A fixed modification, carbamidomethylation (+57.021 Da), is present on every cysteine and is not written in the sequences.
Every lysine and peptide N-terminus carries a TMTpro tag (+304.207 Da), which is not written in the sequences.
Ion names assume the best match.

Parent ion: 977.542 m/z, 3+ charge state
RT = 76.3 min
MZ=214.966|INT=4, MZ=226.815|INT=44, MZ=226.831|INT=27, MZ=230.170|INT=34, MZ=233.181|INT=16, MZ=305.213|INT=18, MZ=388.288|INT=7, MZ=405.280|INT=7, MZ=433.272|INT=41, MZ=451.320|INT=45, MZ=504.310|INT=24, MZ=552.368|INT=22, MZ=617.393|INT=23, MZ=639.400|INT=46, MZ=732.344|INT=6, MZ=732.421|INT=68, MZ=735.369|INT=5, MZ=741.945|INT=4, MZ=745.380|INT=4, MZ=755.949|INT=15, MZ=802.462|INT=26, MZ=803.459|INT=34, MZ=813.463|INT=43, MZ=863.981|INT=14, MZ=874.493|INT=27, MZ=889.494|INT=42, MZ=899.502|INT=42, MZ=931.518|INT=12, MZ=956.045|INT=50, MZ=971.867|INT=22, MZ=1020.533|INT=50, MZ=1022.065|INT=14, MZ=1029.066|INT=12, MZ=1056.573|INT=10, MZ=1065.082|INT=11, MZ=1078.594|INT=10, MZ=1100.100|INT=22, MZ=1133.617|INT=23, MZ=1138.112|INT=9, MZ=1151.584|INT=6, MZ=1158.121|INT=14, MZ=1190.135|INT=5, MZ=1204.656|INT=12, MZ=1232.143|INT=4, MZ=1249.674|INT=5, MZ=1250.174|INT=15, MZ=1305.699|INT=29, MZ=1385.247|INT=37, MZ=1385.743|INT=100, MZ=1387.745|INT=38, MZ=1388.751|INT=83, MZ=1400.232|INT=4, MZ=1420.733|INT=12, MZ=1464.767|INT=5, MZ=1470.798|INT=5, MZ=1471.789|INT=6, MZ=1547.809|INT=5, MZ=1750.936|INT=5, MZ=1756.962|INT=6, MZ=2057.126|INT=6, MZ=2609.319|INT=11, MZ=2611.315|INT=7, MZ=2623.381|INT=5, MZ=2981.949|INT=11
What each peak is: cleaved tag (305.213), a1 (405.280), b1 (433.272), y1 (451.320), b2 (504.310), y2 (552.368), b3 (617.393), y3 (639.400), b4 (732.421), b9(2+) (755.949), y4 (802.462), b5 (803.459), b10(2+) (813.463), b11(2+) (863.981), b6 (874.493), y5 (889.494), b12(2+) (899.502), b7 (931.518), b13(2+) (956.045), p-17(3+) (971.867), y6 (1020.533), y13(2+) (1029.066), b15-17(2+) (1056.573), b15(2+) (1065.082), b8 (1078.594), y15(2+) (1100.100), y7 (1133.617), b17(2+) (1190.135), y8 (1204.656), b18-17(2+) (1232.143), y18(2+) (1249.674), y9 (1305.699), y10 (1420.733), y13 (2057.126)
Putative peptide: QALDAAGFKDTAIMSYSTK
Confidence: 0.99
Other contenders: n/a
Formula: C112[13C]21H215N25[15N]6O39S; Monoisotopic mass: 2929.6041 Da; Explained intensity: 61%; Neutral mass: 2929.604 Da; Order not fixed by the main ion series: none

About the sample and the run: Cleavage enzyme: trypsin. Acquisition was done on Orbitrap Fusion Lumos.